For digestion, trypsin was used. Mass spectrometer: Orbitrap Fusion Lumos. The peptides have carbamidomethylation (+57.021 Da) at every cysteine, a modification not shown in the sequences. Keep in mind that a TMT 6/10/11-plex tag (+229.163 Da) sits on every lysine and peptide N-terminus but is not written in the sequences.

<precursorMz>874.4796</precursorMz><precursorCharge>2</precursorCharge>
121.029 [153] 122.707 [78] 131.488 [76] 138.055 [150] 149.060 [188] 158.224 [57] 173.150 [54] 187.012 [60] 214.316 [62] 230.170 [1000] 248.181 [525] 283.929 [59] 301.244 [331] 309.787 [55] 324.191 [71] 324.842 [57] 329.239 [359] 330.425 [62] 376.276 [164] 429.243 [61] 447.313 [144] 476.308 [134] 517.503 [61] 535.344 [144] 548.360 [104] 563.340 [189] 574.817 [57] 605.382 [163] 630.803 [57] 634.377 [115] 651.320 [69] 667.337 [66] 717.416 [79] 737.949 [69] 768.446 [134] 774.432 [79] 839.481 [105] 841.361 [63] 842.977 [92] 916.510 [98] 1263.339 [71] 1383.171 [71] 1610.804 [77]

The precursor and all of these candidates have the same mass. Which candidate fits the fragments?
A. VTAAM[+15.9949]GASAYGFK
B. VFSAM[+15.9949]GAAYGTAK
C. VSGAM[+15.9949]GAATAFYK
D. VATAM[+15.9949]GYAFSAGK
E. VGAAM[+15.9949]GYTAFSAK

Candidate B: VFSAM[+15.9949]GAAYGTAK. Match counts for b and y ions: 2 for A, 10 for B, 2 for C, 2 for D and 3 for E.

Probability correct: 99%
Fragment ions: 230.170 = whole tag, 301.244 = a1, 329.239 = b1, 376.276 = y1, 447.313 = y2, 476.308 = b2, 535.344 = a3, 548.360 = y3, 563.340 = b3, 605.382 = y4, 634.377 = b4, 717.416 = b5-64, 768.446 = y5, 774.432 = b6-64, 839.481 = y6, 916.510 = b8-64